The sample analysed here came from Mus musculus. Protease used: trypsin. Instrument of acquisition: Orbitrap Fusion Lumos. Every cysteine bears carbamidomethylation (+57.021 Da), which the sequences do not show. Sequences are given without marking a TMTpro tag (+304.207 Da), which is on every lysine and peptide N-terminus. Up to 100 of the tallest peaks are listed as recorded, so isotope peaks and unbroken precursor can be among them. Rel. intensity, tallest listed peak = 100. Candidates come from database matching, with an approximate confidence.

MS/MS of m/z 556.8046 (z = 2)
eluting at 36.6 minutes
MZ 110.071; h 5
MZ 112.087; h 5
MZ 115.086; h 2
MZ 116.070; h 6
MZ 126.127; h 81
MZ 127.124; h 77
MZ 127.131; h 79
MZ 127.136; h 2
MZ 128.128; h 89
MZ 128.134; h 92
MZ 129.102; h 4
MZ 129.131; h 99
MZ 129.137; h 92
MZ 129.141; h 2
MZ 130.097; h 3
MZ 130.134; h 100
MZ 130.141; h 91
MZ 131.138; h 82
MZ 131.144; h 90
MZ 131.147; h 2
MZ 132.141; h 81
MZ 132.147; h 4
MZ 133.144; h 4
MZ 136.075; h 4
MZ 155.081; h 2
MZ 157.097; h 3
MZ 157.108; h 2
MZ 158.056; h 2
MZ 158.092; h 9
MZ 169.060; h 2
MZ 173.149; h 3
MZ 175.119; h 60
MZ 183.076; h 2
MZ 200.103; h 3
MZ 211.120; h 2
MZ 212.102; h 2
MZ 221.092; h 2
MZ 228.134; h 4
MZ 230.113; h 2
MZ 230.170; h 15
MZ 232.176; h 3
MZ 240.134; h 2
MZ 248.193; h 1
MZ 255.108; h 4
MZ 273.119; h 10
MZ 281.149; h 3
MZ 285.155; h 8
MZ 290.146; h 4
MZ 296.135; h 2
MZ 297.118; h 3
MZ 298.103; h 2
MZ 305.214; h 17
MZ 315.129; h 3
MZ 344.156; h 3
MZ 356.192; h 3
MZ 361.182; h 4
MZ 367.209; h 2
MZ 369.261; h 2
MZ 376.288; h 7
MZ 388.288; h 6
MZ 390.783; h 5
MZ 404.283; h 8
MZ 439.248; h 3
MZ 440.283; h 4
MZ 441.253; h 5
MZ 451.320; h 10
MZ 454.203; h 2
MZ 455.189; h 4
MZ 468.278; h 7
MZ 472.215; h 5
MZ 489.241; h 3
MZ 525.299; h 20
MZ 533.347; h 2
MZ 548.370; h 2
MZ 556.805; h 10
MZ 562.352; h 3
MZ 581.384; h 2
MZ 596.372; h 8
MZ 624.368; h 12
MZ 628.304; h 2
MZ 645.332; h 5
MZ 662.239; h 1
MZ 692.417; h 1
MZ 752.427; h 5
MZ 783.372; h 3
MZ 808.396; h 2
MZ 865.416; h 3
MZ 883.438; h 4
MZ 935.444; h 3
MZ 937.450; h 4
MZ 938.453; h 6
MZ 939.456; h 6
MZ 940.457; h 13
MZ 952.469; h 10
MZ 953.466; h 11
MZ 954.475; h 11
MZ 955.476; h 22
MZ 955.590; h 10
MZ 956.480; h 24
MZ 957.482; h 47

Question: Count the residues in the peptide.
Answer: Length: 7 residues.

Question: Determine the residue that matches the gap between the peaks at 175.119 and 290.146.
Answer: The residue matching the gap of 115.027 is aspartate (D), residue mass 115.027.

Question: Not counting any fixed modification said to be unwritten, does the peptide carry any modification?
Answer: None to report.

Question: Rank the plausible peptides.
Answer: YGVQADR
Estimated confidence: very strong
Next best: none

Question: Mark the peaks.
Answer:
ion	m/z
y1+	175.12
y2+	290.15
y3+	361.18
y4+	489.24
y6+	645.33
b1+	468.28
b2+	525.30
b3+	624.37
b4+	752.43
y1-H2O+	157.11
y1-NH3+	158.09
y2-NH3+	273.12
y3-NH3+	344.16
y4-NH3+	472.22
y6-NH3+	628.30
a1+	440.28
a3+	596.37
prec++	556.81
internal GVQ	285.16
internal QAD	315.13
internal GVQA	356.19
Imm-R-NH3	112.09
Imm-Y	136.08
tag ion	305.21
reporter	126.13
reporter	127.12
reporter	127.13
reporter	127.14
reporter	128.13
reporter	128.13
reporter	129.13
reporter	129.14
reporter	129.14
reporter	130.13
reporter	130.14
reporter	131.14
reporter	131.14
reporter	131.15
reporter	132.14
reporter	132.15
reporter	133.14

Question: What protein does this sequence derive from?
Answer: Src substrate cortactin (Cttn, Q60598), residues 162 to 168.

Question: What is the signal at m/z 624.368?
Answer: The signal at m/z 624.368 corresponds to b3+, namely the first 3 residues (YGV), charge 1+.

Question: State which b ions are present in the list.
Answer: b1, b2, b3 and b4.

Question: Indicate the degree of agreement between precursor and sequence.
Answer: The calculated m/z comes out at 556.8046, for an error of 0.0 ppm.